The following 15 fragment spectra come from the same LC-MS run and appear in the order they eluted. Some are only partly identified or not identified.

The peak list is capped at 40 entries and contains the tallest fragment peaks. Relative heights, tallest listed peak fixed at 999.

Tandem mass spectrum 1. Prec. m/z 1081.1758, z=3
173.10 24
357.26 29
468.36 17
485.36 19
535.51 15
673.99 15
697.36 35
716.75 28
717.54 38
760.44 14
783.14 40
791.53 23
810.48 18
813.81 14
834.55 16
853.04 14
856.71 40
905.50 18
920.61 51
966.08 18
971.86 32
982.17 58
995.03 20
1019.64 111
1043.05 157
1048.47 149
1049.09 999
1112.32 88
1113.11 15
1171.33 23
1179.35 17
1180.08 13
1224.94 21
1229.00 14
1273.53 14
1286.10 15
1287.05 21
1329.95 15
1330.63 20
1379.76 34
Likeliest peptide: SLENETLNKEEDCHS(+79.97)PTSKPPKPDQPLK
P(correct): 50%
Measured neutral mass: 3240.506 Da
Peak assignments:
173.10 24 a2+
357.26 29 y3+
468.36 17 unassigned
485.36 19 unassigned
535.51 15 unassigned
673.99 15 unassigned
697.36 35 y6+
716.75 28 unassigned
717.54 38 unassigned
760.44 14 unassigned
783.14 40 unassigned
791.53 23 y14-H2O++
810.48 18 unassigned
813.81 14 unassigned
834.55 16 unassigned
853.04 14 unassigned
856.71 40 b15-H3PO4++
905.50 18 unassigned
920.61 51 y16++
966.08 18 unassigned
971.86 32 y25+++
982.17 58 y26-H3PO4+++
995.03 20 b26+++
1019.64 111 y9+
1043.05 157 unassigned
1048.47 149 unassigned
1049.09 999 unassigned
1112.32 88 b19++
1113.11 15 unassigned
1171.33 23 y20++
1179.35 17 unassigned
1180.08 13 unassigned
1224.94 21 unassigned
1229.00 14 unassigned
1273.53 14 unassigned
1286.10 15 unassigned
1287.05 21 unassigned
1329.95 15 unassigned
1330.63 20 unassigned
1379.76 34 unassigned

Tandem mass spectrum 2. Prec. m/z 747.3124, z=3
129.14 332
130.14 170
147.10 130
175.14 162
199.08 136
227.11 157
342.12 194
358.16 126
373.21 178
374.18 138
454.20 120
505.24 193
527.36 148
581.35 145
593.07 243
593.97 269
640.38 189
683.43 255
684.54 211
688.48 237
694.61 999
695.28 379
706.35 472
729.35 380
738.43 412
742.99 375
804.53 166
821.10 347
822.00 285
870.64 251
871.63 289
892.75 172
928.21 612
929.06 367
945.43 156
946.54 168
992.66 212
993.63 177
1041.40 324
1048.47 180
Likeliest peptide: TGPEDVDDPQHCSGSPEDTPR selected as M+1
P(correct): 85%
Next best: TGPEDVDDPQ(+0.98)HCSGSPEDTPR 15%
The 1 Da shift has two readings: isotope or deamidation.
Bonds covered: 10 of 20
Measured neutral mass: 2238.915 Da (M+1 peak)
Peak assignments (first sequence):
129.14 332 unassigned
130.14 170 unassigned
147.10 130 unassigned
175.14 162 y1+
199.08 136 unassigned
227.11 157 unassigned
342.12 194 unassigned
358.16 126 unassigned
373.21 178 y3+
374.18 138 unassigned
454.20 120 unassigned
505.24 193 unassigned
527.36 148 unassigned
581.35 145 b6-H2O+
593.07 243 y11++
593.97 269 unassigned
640.38 189 unassigned
683.43 255 unassigned
684.54 211 unassigned
688.48 237 unassigned
694.61 999 y19+++
695.28 379 unassigned
706.35 472 unassigned
729.35 380 unassigned
738.43 412 unassigned
742.99 375 unassigned
804.53 166 unassigned
821.10 347 y15++
822.00 285 unassigned
870.64 251 y16++
871.63 289 unassigned
892.75 172 unassigned
928.21 612 y17++
929.06 367 unassigned
945.43 156 y9+
946.54 168 unassigned
992.66 212 y18++
993.63 177 unassigned
1041.40 324 y19++
1048.47 180 y10+

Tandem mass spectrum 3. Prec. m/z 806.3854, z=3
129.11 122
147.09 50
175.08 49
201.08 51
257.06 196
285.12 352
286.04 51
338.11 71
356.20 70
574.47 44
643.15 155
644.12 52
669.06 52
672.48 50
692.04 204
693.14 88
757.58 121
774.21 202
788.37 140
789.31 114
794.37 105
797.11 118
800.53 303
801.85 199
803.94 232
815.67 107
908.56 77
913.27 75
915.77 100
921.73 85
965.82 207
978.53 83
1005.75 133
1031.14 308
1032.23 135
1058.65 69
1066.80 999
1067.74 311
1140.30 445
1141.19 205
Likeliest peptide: HFAMSAAAAATAERDTTISNHSR selected as M+1
P(correct): 99%
Bonds covered: 8 of 22
Source protein: Angiomotin-like protein 1 (Amotl1, Q9D4H4)
Protein positions: 710-732
Measured neutral mass: 2416.134 Da (M+1 peak)
Peak assignments:
129.11 122 unassigned
147.09 50 unassigned
175.08 49 y1+
201.08 51 unassigned
257.06 196 a2+ or y4++
285.12 352 b2+
286.04 51 unassigned
338.11 71 b3-H2O+
356.20 70 b3+
574.47 44 b5+
643.15 155 unassigned
644.12 52 unassigned
669.06 52 unassigned
672.48 50 unassigned
692.04 204 unassigned
693.14 88 unassigned
757.58 121 unassigned
774.21 202 unassigned
788.37 140 unassigned
789.31 114 unassigned
794.37 105 unassigned
797.11 118 unassigned
800.53 303 unassigned
801.85 199 b16++
803.94 232 unassigned
815.67 107 y15++
908.56 77 unassigned
913.27 75 unassigned
915.77 100 unassigned
921.73 85 y18++
965.82 207 y19++
978.53 83 unassigned
1005.75 133 unassigned
1031.14 308 y20++
1032.23 135 unassigned
1058.65 69 unassigned
1066.80 999 y21++
1067.74 311 unassigned
1140.30 445 y22++
1141.19 205 unassigned

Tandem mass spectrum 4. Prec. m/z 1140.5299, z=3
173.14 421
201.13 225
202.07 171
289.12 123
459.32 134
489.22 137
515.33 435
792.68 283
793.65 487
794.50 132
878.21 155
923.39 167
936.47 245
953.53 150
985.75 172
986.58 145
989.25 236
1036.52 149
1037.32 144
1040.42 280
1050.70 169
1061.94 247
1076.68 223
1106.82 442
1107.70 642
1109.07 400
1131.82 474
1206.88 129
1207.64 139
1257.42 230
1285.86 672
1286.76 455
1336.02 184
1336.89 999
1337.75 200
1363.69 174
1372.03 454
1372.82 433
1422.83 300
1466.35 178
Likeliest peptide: SLSNSSTATGTTVIECIKSPESSESQ(+0.98)TSQSESR
P(correct): 85%
Next best: SLSNSSTATGTTVIECIKSPESSESQTSQ(+0.98)SESR 5%
Positional isomers that this scan does not fully resolve.
Precursor mass error: +4.4 ppm
Bonds covered: 13 of 32
Source protein: Nhs protein (Nhs, B7ZWM3)
Protein positions: 959-991
Measured neutral mass: 3418.568 Da
Peak assignments (first sequence):
173.14 421 a2+
201.13 225 b2+
202.07 171 unassigned
289.12 123 unassigned
459.32 134 unassigned
489.22 137 b5+
515.33 435 unassigned
792.68 283 unassigned
793.65 487 unassigned
794.50 132 unassigned
878.21 155 y16++
923.39 167 y8+
936.47 245 unassigned
953.53 150 unassigned
985.75 172 y18++
986.58 145 unassigned
989.25 236 b20++ or b11-H2O+
1036.52 149 unassigned
1037.32 144 unassigned
1040.42 280 unassigned
1050.70 169 y19++
1061.94 247 unassigned
1076.68 223 unassigned
1106.82 442 y20++
1107.70 642 unassigned
1109.07 400 unassigned
1131.82 474 unassigned
1206.88 129 y22++
1207.64 139 b13+
1257.42 230 y23++
1285.86 672 y24++
1286.76 455 unassigned
1336.02 184 unassigned
1336.89 999 y25++
1337.75 200 unassigned
1363.69 174 unassigned
1372.03 454 y26++
1372.82 433 unassigned
1422.83 300 y27++
1466.35 178 y28++

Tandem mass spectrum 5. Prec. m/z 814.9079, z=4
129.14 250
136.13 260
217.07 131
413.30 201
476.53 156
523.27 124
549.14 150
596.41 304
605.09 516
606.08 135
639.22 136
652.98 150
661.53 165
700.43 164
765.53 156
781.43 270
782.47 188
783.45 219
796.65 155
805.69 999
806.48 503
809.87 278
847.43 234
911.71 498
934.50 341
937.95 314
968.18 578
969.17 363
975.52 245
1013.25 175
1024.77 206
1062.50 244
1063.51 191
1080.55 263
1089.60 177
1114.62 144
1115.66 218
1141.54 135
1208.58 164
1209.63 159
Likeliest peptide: IRYYGQNGQQILSASQDGTLQSFSTVHEK selected as M+1
P(correct): 98%
Bonds covered: 12 of 28
Source protein: WD repeat domain 36 (Wdr36, Q3TAQ9)
Protein positions: 332-360
Measured neutral mass: 3255.602 Da (M+1 peak)
Peak assignments:
129.14 250 y1-H2O+
136.13 260 imm Y
217.07 131 b3++
413.30 201 y3+
476.53 156 unassigned
523.27 124 unassigned
549.14 150 unassigned
596.41 304 b4+
605.09 516 b10++
606.08 135 unassigned
639.22 136 unassigned
652.98 150 unassigned
661.53 165 b11++
700.43 164 y6+
765.53 156 unassigned
781.43 270 b6+
782.47 188 unassigned
783.45 219 unassigned
796.65 155 unassigned
805.69 999 unassigned
806.48 503 unassigned
809.87 278 unassigned
847.43 234 y7+
911.71 498 y17++
934.50 341 y8+
937.95 314 unassigned
968.18 578 y18++
969.17 363 unassigned
975.52 245 unassigned
1013.25 175 unassigned
1024.77 206 y19++
1062.50 244 y9+
1063.51 191 unassigned
1080.55 263 b9+
1089.60 177 unassigned
1114.62 144 unassigned
1115.66 218 unassigned
1141.54 135 unassigned
1208.58 164 b10+
1209.63 159 unassigned

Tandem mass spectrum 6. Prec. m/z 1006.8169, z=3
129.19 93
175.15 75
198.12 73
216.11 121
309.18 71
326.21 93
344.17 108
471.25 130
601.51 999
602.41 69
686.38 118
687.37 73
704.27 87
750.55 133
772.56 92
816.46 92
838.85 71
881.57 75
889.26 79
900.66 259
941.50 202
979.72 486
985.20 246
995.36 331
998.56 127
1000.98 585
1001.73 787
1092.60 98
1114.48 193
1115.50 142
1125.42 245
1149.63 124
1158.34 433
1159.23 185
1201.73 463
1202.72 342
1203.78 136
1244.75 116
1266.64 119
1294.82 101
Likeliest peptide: QSQSTGDPQGLQDRPSC(+31.99)FIPRVPGNSSK
P(correct): 35%
Measured neutral mass: 3017.429 Da
Peak assignments:
129.19 93 y1-H2O+
175.15 75 unassigned
198.12 73 b2-H2O+
216.11 121 unassigned
309.18 71 unassigned
326.21 93 b3-H2O+
344.17 108 b3+
471.25 130 y9++
601.51 999 y11++
602.41 69 unassigned
686.38 118 b7-H2O+
687.37 73 unassigned
704.27 87 b7+
750.55 133 unassigned
772.56 92 y21+++
816.46 92 unassigned
838.85 71 y15++
881.57 75 unassigned
889.26 79 unassigned
900.66 259 unassigned
941.50 202 y9+
979.72 486 unassigned
985.20 246 unassigned
995.36 331 unassigned
998.56 127 unassigned
1000.98 585 p-H2O+++
1001.73 787 unassigned
1092.60 98 unassigned
1114.48 193 unassigned
1115.50 142 unassigned
1125.42 245 unassigned
1149.63 124 unassigned
1158.34 433 y21++
1159.23 185 unassigned
1201.73 463 y11+
1202.72 342 y11+ isotope
1203.78 136 unassigned
1244.75 116 unassigned
1266.64 119 unassigned
1294.82 101 y24++

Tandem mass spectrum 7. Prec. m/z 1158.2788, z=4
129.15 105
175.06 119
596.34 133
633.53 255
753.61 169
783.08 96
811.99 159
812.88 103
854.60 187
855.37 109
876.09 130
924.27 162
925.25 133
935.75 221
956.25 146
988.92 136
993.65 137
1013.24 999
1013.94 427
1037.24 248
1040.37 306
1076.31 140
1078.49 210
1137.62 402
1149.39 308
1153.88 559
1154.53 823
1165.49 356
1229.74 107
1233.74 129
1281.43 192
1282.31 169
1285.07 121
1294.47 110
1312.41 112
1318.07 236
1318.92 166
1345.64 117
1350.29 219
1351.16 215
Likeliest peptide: FNEDRDFQGNHFDQYEEGHLEIEQASLDKPIESDNIGHR selected as M+1
P(correct): 70%
Next best: FN(+0.98)EDRDFQGNHFDQYEEGHLEIEQASLDKPIESDNIGHR 5%
The 1 Da shift has two readings: isotope or deamidation.
Measured neutral mass: 4629.086 Da (M+1 peak)
Peak assignments (first sequence):
129.15 105 unassigned
175.06 119 y1+
596.34 133 y5+
633.53 255 y11++
753.61 169 unassigned
783.08 96 unassigned
811.99 159 b13++
812.88 103 unassigned
854.60 187 unassigned
855.37 109 unassigned
876.09 130 b14++
924.27 162 b7+
925.25 133 unassigned
935.75 221 unassigned
956.25 146 unassigned
988.92 136 unassigned
993.65 137 b24+++
1013.24 999 unassigned
1013.94 427 unassigned
1037.24 248 unassigned
1040.37 306 y9+
1076.31 140 y19++
1078.49 210 unassigned
1137.62 402 y10+
1149.39 308 unassigned
1153.88 559 p-H2O++++
1154.53 823 unassigned
1165.49 356 unassigned
1229.74 107 y22++
1233.74 129 unassigned
1281.43 192 unassigned
1282.31 169 unassigned
1285.07 121 y33+++ or y23-H2O++
1294.47 110 y23++
1312.41 112 unassigned
1318.07 236 unassigned
1318.92 166 unassigned
1345.64 117 unassigned
1350.29 219 unassigned
1351.16 215 unassigned

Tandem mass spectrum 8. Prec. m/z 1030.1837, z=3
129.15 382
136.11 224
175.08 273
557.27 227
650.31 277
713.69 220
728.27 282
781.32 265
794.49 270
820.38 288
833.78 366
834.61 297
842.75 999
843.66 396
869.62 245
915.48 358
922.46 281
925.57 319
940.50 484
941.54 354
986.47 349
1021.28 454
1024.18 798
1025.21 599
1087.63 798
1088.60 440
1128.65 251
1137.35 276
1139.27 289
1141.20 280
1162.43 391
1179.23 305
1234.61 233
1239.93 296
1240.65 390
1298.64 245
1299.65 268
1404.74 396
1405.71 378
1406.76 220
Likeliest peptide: NREAEQLVFPLEKEPSSFAPMEHVFR selected as M+1
P(correct): 85%
Bonds covered: 8 of 25
Source protein: U3 small nucleolar RNA-associated protein 14 homolog A (Utp14a, Q640M1)
Protein positions: 151-176
Measured neutral mass: 3087.529 Da (M+1 peak)
Peak assignments:
129.15 382 unassigned
136.11 224 b2++
175.08 273 y1+
557.27 227 unassigned
650.31 277 unassigned
713.69 220 b12++
728.27 282 b6+
781.32 265 unassigned
794.49 270 unassigned
820.38 288 unassigned
833.78 366 unassigned
834.61 297 unassigned
842.75 999 b14++
843.66 396 unassigned
869.62 245 unassigned
915.48 358 y7+
922.46 281 b8-H2O+
925.57 319 b16-H2O++
940.50 484 b8+
941.54 354 b8+ isotope
986.47 349 y8+
1021.28 454 unassigned
1024.18 798 p-H2O+++
1025.21 599 unassigned
1087.63 798 unassigned
1088.60 440 unassigned
1128.65 251 unassigned
1137.35 276 unassigned
1139.27 289 unassigned
1141.20 280 unassigned
1162.43 391 unassigned
1179.23 305 unassigned
1234.61 233 unassigned
1239.93 296 unassigned
1240.65 390 unassigned
1298.64 245 unassigned
1299.65 268 unassigned
1404.74 396 y12+
1405.71 378 y12+ isotope
1406.76 220 unassigned

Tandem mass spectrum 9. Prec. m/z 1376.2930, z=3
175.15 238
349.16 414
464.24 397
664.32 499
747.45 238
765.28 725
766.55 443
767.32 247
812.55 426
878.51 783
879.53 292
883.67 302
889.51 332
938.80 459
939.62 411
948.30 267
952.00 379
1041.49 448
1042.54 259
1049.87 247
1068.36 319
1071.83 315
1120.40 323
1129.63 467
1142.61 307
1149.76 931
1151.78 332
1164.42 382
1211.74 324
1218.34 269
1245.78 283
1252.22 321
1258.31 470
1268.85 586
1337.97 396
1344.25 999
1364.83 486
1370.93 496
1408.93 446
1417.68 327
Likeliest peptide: STS(+79.97)PETKHSEFLSIAGTTTSDYSTTSSTTYLTSLDSSR
P(correct): 50%
Next best: S(+79.97)TSPETKHSEFLSIAGTTTSDYSTTSSTTYLTSLDSSR 10%; STSPET(+79.97)KHSEFLSIAGTTTSDYSTTSSTTYLTSLDSSR 5%; STSPETKHSEFLS(+79.97)IAGTTTSDYSTTSSTTYLTSLDSSR 5%
Positional isomers that this scan does not fully resolve.
Measured neutral mass: 4125.857 Da
Peak assignments (first sequence):
175.15 238 y1+
349.16 414 y3+
464.24 397 y4+
664.32 499 y6+
747.45 238 unassigned
765.28 725 y7+
766.55 443 unassigned
767.32 247 unassigned
812.55 426 unassigned
878.51 783 y8+
879.53 292 y8+ isotope
883.67 302 unassigned
889.51 332 unassigned
938.80 459 unassigned
939.62 411 unassigned
948.30 267 b8+
952.00 379 unassigned
1041.49 448 y9+
1042.54 259 y9+ isotope
1049.87 247 unassigned
1068.36 319 unassigned
1071.83 315 b20++
1120.40 323 unassigned
1129.63 467 b21++
1142.61 307 y10+
1149.76 931 unassigned
1151.78 332 unassigned
1164.42 382 b10+
1211.74 324 unassigned
1218.34 269 unassigned
1245.78 283 b23-H2O++
1252.22 321 y24++
1258.31 470 y35+++
1268.85 586 unassigned
1337.97 396 unassigned
1344.25 999 unassigned
1364.83 486 unassigned
1370.93 496 unassigned
1408.93 446 y27++
1417.68 327 y13+

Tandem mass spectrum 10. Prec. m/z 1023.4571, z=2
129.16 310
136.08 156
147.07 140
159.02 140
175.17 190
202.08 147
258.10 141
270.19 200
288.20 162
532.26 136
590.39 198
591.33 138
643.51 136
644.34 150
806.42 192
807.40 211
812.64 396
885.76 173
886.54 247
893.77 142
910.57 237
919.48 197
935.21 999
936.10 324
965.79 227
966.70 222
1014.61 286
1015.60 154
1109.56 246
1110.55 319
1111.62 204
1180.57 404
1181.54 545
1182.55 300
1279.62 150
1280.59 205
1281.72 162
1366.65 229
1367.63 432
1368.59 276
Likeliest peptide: SNSCSSISVASCISEWEQK selected as M+1
P(correct): 99%
Bonds covered: 9 of 18
Source protein: Kinesin-like protein KIF23 (Kif23, E9Q5G3)
Protein positions: 715-733
Measured neutral mass: 2044.900 Da (M+1 peak)
Peak assignments:
129.16 310 y1-H2O+
136.08 156 unassigned
147.07 140 y1+
159.02 140 imm W
175.17 190 unassigned
202.08 147 b2+
258.10 141 y2-NH3+
270.19 200 unassigned
288.20 162 unassigned
532.26 136 unassigned
590.39 198 y4+
591.33 138 unassigned
643.51 136 unassigned
644.34 150 unassigned
806.42 192 y6+
807.40 211 unassigned
812.64 396 unassigned
885.76 173 unassigned
886.54 247 unassigned
893.77 142 unassigned
910.57 237 unassigned
919.48 197 y7+
935.21 999 unassigned
936.10 324 unassigned
965.79 227 unassigned
966.70 222 unassigned
1014.61 286 unassigned
1015.60 154 unassigned
1109.56 246 y9+
1110.55 319 unassigned
1111.62 204 unassigned
1180.57 404 y10+
1181.54 545 unassigned
1182.55 300 unassigned
1279.62 150 y11+
1280.59 205 unassigned
1281.72 162 unassigned
1366.65 229 y12+
1367.63 432 unassigned
1368.59 276 unassigned

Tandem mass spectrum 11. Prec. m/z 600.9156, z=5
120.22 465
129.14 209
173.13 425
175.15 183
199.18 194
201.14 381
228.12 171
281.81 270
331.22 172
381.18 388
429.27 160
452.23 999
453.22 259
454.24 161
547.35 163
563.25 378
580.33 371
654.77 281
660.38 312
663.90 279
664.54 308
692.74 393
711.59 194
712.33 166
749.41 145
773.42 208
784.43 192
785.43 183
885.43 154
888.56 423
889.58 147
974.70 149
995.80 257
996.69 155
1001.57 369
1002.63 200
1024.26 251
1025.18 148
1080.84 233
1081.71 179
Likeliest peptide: AGVLAHLEEERDLKITDVIIGFQACCR selected as M+1
P(correct): 90%
Bonds covered: 9 of 26
Source protein: Myosin-9 (Myh9, Q8VDD5)
Protein positions: 765-791
Measured neutral mass: 2999.542 Da (M+1 peak)
Peak assignments:
120.22 465 imm F
129.14 209 b2+
173.13 425 unassigned
175.15 183 y1+
199.18 194 unassigned
201.14 381 unassigned
228.12 171 b3+
281.81 270 unassigned
331.22 172 unassigned
381.18 388 y3+
429.27 160 unassigned
452.23 999 y4+
453.22 259 y4+ isotope
454.24 161 unassigned
547.35 163 unassigned
563.25 378 y5-NH3+
580.33 371 y5+
654.77 281 unassigned
660.38 312 unassigned
663.90 279 unassigned
664.54 308 unassigned
692.74 393 unassigned
711.59 194 unassigned
712.33 166 unassigned
749.41 145 unassigned
773.42 208 unassigned
784.43 192 y7+
785.43 183 unassigned
885.43 154 unassigned
888.56 423 b16++
889.58 147 unassigned
974.70 149 unassigned
995.80 257 b18++
996.69 155 unassigned
1001.57 369 unassigned
1002.63 200 unassigned
1024.26 251 unassigned
1025.18 148 unassigned
1080.84 233 unassigned
1081.71 179 unassigned

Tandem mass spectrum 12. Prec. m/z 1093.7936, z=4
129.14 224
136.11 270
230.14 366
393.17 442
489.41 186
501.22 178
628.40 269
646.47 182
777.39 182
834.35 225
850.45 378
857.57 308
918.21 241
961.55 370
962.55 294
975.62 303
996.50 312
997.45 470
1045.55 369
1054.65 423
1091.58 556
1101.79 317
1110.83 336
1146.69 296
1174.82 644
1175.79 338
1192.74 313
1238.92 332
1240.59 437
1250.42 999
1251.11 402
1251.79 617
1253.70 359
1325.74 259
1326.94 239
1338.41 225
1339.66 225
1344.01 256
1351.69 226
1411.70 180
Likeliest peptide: KELAELESALQEQHEVNASLQQAQGDLSAYETELETQLK selected as M+1
P(correct): 55%
Next best: KELAELESALQEQHEVN(+0.98)ASLQQAQGDLSAYETELETQLK 20%; KELAELESALQ(+0.98)EQHEVNASLQQAQGDLSAYETELETQLK 5%; KELAELESALQEQ(+0.98)HEVNASLQQAQGDLSAYETELETQLK 5%
The 1 Da shift has two readings: isotope or deamidation.
Source protein: Centriolin (Cntrl, A2AL36)
Protein positions: 676-714
Measured neutral mass: 4371.145 Da (M+1 peak)
Peak assignments (first sequence):
129.14 224 y1-H2O+
136.11 270 imm Y
230.14 366 a2+
393.17 442 unassigned
489.41 186 y4+
501.22 178 unassigned
628.40 269 unassigned
646.47 182 unassigned
777.39 182 unassigned
834.35 225 unassigned
850.45 378 unassigned
857.57 308 unassigned
918.21 241 b16++
961.55 370 y8+
962.55 294 unassigned
975.62 303 unassigned
996.50 312 unassigned
997.45 470 unassigned
1045.55 369 unassigned
1054.65 423 unassigned
1091.58 556 unassigned
1101.79 317 b20-H2O++
1110.83 336 b20++
1146.69 296 unassigned
1174.82 644 b21++
1175.79 338 unassigned
1192.74 313 unassigned
1238.92 332 b22++
1240.59 437 unassigned
1250.42 999 unassigned
1251.11 402 unassigned
1251.79 617 unassigned
1253.70 359 y10+
1325.74 259 unassigned
1326.94 239 unassigned
1338.41 225 b24++
1339.66 225 unassigned
1344.01 256 unassigned
1351.69 226 unassigned
1411.70 180 y12+

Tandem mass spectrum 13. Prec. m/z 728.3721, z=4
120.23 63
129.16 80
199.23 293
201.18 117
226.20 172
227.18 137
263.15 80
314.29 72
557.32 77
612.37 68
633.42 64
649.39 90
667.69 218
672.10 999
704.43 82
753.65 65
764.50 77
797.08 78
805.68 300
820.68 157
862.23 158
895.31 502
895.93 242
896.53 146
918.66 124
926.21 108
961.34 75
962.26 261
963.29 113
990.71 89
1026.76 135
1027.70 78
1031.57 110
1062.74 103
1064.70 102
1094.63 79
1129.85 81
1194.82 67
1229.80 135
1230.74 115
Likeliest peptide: LLPQAEMFEQLSNKLQQFMENKSR selected as M+1
P(correct): 80%
Measured neutral mass: 2909.459 Da (M+1 peak)
Peak assignments:
120.23 63 imm F
129.16 80 unassigned
199.23 293 a2+
201.18 117 unassigned
226.20 172 unassigned
227.18 137 unassigned
263.15 80 unassigned
314.29 72 unassigned
557.32 77 unassigned
612.37 68 unassigned
633.42 64 y5+
649.39 90 unassigned
667.69 218 unassigned
672.10 999 unassigned
704.43 82 unassigned
753.65 65 unassigned
764.50 77 y6+
797.08 78 unassigned
805.68 300 y13++
820.68 157 unassigned
862.23 158 y14++
895.31 502 y22+++
895.93 242 unassigned
896.53 146 unassigned
918.66 124 unassigned
926.21 108 y15++
961.34 75 unassigned
962.26 261 unassigned
963.29 113 unassigned
990.71 89 y16++
1026.76 135 unassigned
1027.70 78 unassigned
1031.57 110 a9+
1062.74 103 unassigned
1064.70 102 unassigned
1094.63 79 unassigned
1129.85 81 y18++
1194.82 67 unassigned
1229.80 135 y20++
1230.74 115 unassigned

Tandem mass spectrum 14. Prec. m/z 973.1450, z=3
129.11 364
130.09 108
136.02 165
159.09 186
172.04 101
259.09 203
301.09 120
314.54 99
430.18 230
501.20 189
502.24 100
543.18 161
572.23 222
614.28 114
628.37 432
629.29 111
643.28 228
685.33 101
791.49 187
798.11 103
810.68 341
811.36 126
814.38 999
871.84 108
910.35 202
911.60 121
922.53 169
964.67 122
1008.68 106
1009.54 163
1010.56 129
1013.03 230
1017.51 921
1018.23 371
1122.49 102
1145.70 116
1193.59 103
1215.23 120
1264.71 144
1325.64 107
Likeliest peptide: not identified
Measured neutral mass: 2916.413 Da

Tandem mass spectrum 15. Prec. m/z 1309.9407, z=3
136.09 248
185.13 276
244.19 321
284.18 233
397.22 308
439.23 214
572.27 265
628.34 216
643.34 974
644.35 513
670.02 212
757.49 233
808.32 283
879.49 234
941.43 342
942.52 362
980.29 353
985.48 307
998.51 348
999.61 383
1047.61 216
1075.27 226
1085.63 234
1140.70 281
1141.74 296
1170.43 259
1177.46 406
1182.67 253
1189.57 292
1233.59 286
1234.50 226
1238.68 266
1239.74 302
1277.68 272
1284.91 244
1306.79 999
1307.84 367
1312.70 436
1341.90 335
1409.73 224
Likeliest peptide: LVLAVASDSFPACDTENLETYFDSPDQGPSNPSSQPK selected as M+1
P(correct): 55%
Measured neutral mass: 3926.800 Da (M+1 peak)
Peak assignments:
136.09 248 imm Y
185.13 276 a2+
244.19 321 y2+
284.18 233 b6++
397.22 308 b4+
439.23 214 unassigned
572.27 265 unassigned
628.34 216 unassigned
643.34 974 y6+
644.35 513 y6+ isotope
670.02 212 y13++
757.49 233 y7+
808.32 283 unassigned
879.49 234 unassigned
941.43 342 y9+
942.52 362 unassigned
980.29 353 unassigned
985.48 307 b10-H2O+
998.51 348 y10+
999.61 383 unassigned
1047.61 216 unassigned
1075.27 226 unassigned
1085.63 234 unassigned
1140.70 281 unassigned
1141.74 296 unassigned
1170.43 259 unassigned
1177.46 406 unassigned
1182.67 253 unassigned
1189.57 292 unassigned
1233.59 286 unassigned
1234.50 226 unassigned
1238.68 266 unassigned
1239.74 302 unassigned
1277.68 272 unassigned
1284.91 244 unassigned
1306.79 999 unassigned
1307.84 367 unassigned
1312.70 436 unassigned
1341.90 335 unassigned
1409.73 224 unassigned

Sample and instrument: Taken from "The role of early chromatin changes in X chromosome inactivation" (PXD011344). Sample: Mus musculus. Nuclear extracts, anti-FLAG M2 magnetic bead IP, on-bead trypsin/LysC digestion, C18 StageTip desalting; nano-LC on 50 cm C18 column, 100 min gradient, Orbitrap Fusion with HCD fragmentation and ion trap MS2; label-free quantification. Enzyme used for proteolysis: trypsin. Fragment spectra were generated by HCD and measured on Orbitrap Fusion. Fragment m/z values are accurate only to about 0.5.